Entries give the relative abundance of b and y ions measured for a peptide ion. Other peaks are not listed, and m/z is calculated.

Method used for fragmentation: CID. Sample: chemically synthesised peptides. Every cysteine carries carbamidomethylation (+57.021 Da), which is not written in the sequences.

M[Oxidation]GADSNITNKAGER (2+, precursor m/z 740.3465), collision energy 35
(276.1013, 8)[b3] (304.1616, 4)[y2]
(361.1830, 32)[y3] (388.2065, 1)[y7^2]
(391.1282, 31)[b4] (432.2201, 53)[y4]
(444.7485, 1)[y8^2] (478.1602, 5)[b5]
(501.7700, 4)[y9^2] (524.7401, 1)[b10^2]
(545.2860, 65)[y10^2] (560.2586, 22)[b11^2]
(560.3151, 22)[y5] (592.2031, 5)[b6]
(602.7994, 23)[y11^2] (638.3180, 20)[y12^2]
(653.2906, 1)[b13^2] (666.8287, 8)[y13^2]
(674.3580, 31)[y6] (705.2872, 21)[b7]
(775.4057, 100)[y7] (806.3349, 4)[b8]
(888.4897, 32)[y8] (920.3778, 6)[b9]
(1002.5327, 29)[y9] (1048.4728, 8)[b10]
(1089.5647, 85)[y10] (1119.5099, 14)[b11]
(1176.5314, 2)[b12] (1204.5917, 28)[y11]
(1275.6288, 2)[y12] (1305.5740, 13)[b13]
(1332.6503, 3)[y13]

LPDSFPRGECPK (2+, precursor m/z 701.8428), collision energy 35
(211.1441, 1)[b2] (244.1656, 8)[y2]
(326.1711, 4)[b3] (404.1962, 10)[y3]
(407.2163, 1)[b7^2] (413.2031, 3)[b4]
(422.2107, 4)[y7^2] (495.7449, 4)[y8^2]
(500.2484, 1)[b9^2] (533.2388, 3)[y4]
(539.2609, 100)[y9^2] (560.2715, 4)[b5]
(580.2637, 3)[b10^2] (590.2603, 6)[y5]
(596.7744, 47)[y10^2] (628.7900, 3)[b11^2]
(645.3008, 87)[y11^2] (657.3243, 3)[b6]
(746.3614, 2)[y6] (813.4254, 4)[b7]
(843.4141, 34)[y7] (870.4468, 1)[b8]
(990.4825, 6)[y8] (999.4894, 17)[b9]
(1077.5146, 11)[y9] (1159.5200, 15)[b10]
(1192.5415, 9)[y10] (1256.5729, 1)[b11]
(1289.5942, 2)[y11]

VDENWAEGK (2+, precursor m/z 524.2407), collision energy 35
(147.1128, 1)[y1] (202.6106, 1)[y4^2]
(204.1343, 23)[y2] (215.1026, 30)[b2]
(295.6503, 1)[y5^2] (333.1768, 20)[y3]
(344.1452, 9)[b3] (404.2140, 35)[y4]
(417.1931, 6)[y7^2] (458.1881, 10)[b4]
(474.7065, 4)[y8^2] (590.2933, 22)[y5]
(644.2675, 14)[b5] (704.3362, 36)[y6]
(715.3046, 10)[b6] (833.3788, 100)[y7]
(844.3472, 17)[b7] (901.3687, 2)[b8]
(948.4058, 36)[y8]

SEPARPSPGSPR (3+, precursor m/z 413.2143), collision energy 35
(175.1190, 1)[y1] (217.0819, 16)[b2]
(257.1426, 1)[y5^2] (271.1401, 1)[b5^2]
(272.1717, 1)[y2] (300.6586, 1)[y6^2]
(314.1347, 1)[b3] (319.6665, 1)[b6^2]
(349.1850, 1)[y7^2] (359.2037, 1)[y3]
(363.1825, 1)[b7^2] (385.1718, 1)[b4]
(416.2252, 1)[y4] (427.2356, 1)[y8^2]
(440.2196, 1)[b9^2] (462.7541, 1)[y9^2]
(483.7356, 1)[b10^2] (511.2805, 100)[y10^2]
(513.2780, 1)[y5] (532.2620, 1)[b11^2]
(541.2729, 1)[b5] (575.8018, 1)[y11^2]
(600.3100, 1)[y6] (697.3628, 1)[y7]
(725.3577, 1)[b7] (879.4319, 1)[b9]
(924.5010, 1)[y9]

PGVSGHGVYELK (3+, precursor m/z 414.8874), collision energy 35
(147.1128, 9)[y1] (155.0815, 11)[b2]
(195.1234, 1)[y3^2] (254.1499, 39)[b3]
(260.1969, 93)[y2] (268.1348, 33)[b6^2]
(296.6455, 17)[b7^2] (326.1892, 1)[y5^2]
(341.1819, 2)[b4] (346.1797, 13)[b8^2]
(354.7000, 1)[y6^2] (389.2395, 2)[y3]
(398.2034, 9)[b5] (423.2294, 20)[y7^2]
(427.7114, 13)[b9^2] (451.7402, 6)[y8^2]
(492.2327, 100)[b10^2] (495.2562, 22)[y9^2]
(535.2623, 11)[b6] (544.7904, 21)[y10^2]
(548.7747, 12)[b11^2] (552.3028, 20)[y4]
(573.3011, 71)[y11^2] (592.2838, 4)[b7]
(651.3712, 7)[y5] (691.3522, 11)[b8]
(708.3926, 40)[y6] (845.4516, 1)[y7]
(854.4155, 4)[b9] (902.4730, 1)[y8]
(983.4581, 6)[b10] (989.5051, 1)[y9]

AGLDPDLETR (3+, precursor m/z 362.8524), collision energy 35
(129.0659, 10)[b2] (175.1190, 6)[y1]
(203.1082, 1)[y3^2] (242.1499, 3)[b3]
(276.1666, 1)[y2] (317.1638, 3)[y5^2]
(357.1768, 100)[b4] (365.6901, 1)[y6^2]
(405.2092, 3)[y3] (423.2036, 41)[y7^2]
(454.2296, 2)[b5] (479.7456, 7)[y8^2]
(508.2564, 3)[y9^2] (518.2933, 1)[y4]
(569.2566, 1)[b6] (730.3730, 1)[y6]
(811.3832, 1)[b8] (845.4000, 1)[y7]

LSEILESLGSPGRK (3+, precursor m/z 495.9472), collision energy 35
(147.1128, 1)[y1] (152.1106, 1)[y2^2]
(201.1234, 8)[b2] (229.1477, 1)[y4^2]
(272.6637, 1)[y5^2] (301.1745, 1)[y6^2]
(303.2139, 1)[y2] (330.1660, 4)[b3]
(357.7165, 1)[y7^2] (401.2325, 4)[y8^2]
(443.2500, 4)[b4] (457.2881, 2)[y4]
(465.7538, 10)[y9^2] (522.2958, 27)[y10^2]
(544.3202, 1)[y5] (556.3341, 1)[b5]
(578.8379, 16)[y11^2] (601.3416, 2)[y6]
(643.3591, 100)[y12^2] (670.3644, 1)[b13^2]
(685.3767, 1)[b6] (686.8752, 37)[y13^2]
(714.4257, 1)[y7] (772.4087, 1)[b7]
(801.4577, 1)[y8] (930.5003, 1)[y9]
(942.5142, 1)[b9] (1029.5463, 1)[b10]
(1043.5844, 1)[y10]

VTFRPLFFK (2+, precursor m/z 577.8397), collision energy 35
(201.1234, 5)[b2] (294.1812, 39)[y2]
(301.1765, 1)[b5^2] (326.1969, 1)[y5^2]
(348.1918, 1)[b3] (357.7185, 4)[b6^2]
(404.2474, 1)[y6^2] (431.2527, 8)[b7^2]
(441.2496, 19)[y3] (477.7816, 21)[y7^2]
(504.2929, 43)[b4] (504.7869, 43)[b8^2]
(528.3055, 35)[y8^2] (554.3337, 5)[y4]
(601.3456, 1)[b5] (651.3865, 28)[y5]
(714.4297, 31)[b6] (807.4875, 7)[y6]
(861.4981, 100)[b7] (954.5560, 22)[y7]
(1008.5665, 87)[b8] (1055.6036, 6)[y8]

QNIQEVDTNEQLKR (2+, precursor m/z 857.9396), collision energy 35
(243.1088, 1)[b2] (303.2139, 5)[y2]
(356.1928, 6)[b3] (416.2980, 7)[y3]
(444.7485, 2)[y7^2] (484.2514, 4)[b4]
(544.3566, 16)[y4] (613.2940, 8)[b5]
(673.3992, 10)[y5] (680.3468, 13)[y11^2]
(712.3624, 11)[b6] (736.8888, 33)[y12^2]
(787.4421, 17)[y6] (827.3893, 43)[b7]
(888.4897, 100)[y7] (928.4371, 2)[b8]
(1003.5167, 83)[y8] (1042.4800, 1)[b9]
(1102.5851, 49)[y9] (1171.5226, 3)[b10]
(1231.6277, 34)[y10] (1299.5812, 1)[b11]
(1359.6863, 19)[y11] (1412.6652, 2)[b12]
(1472.7704, 3)[y12] (1540.7601, 5)[b13]
(1586.8132, 1)[y13]

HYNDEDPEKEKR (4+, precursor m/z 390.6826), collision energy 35
(144.7570, 1)[y3^3] (151.0684, 1)[b2^2]
(152.1106, 1)[y2^2] (175.1190, 9)[y1]
(187.4553, 1)[y4^3] (208.0899, 1)[b3^2]
(230.4695, 1)[y5^3] (262.8205, 90)[y6^3]
(265.6033, 3)[b4^2] (280.6794, 16)[y4^2]
(301.1295, 67)[b2] (301.1628, 67)[y7^3]
(303.2139, 15)[y2] (330.1246, 13)[b5^2]
(344.1770, 43)[y8^3] (345.2007, 5)[y5^2]
(376.8246, 2)[b9^3] (382.5193, 15)[y9^3]
(393.7271, 21)[y6^2] (415.1725, 16)[b3]
(419.8388, 1)[b10^3] (420.5336, 1)[y10^3]
(432.2565, 7)[y3] (436.1645, 2)[b7^2]
(451.2405, 100)[y7^2] (474.8880, 5)[y11^3]
(500.6858, 1)[b8^2] (515.7618, 12)[y8^2]
(530.1994, 84)[b4] (560.3515, 16)[y4]
(564.7333, 1)[b9^2] (573.2753, 2)[y9^2]
(629.2546, 1)[b10^2] (630.2968, 1)[y10^2]
(659.2420, 26)[b5] (689.3940, 6)[y5]
(774.2689, 9)[b6] (786.4468, 1)[y6]
(871.3217, 1)[b7] (1000.3643, 1)[b8]
(1128.4592, 1)[b9]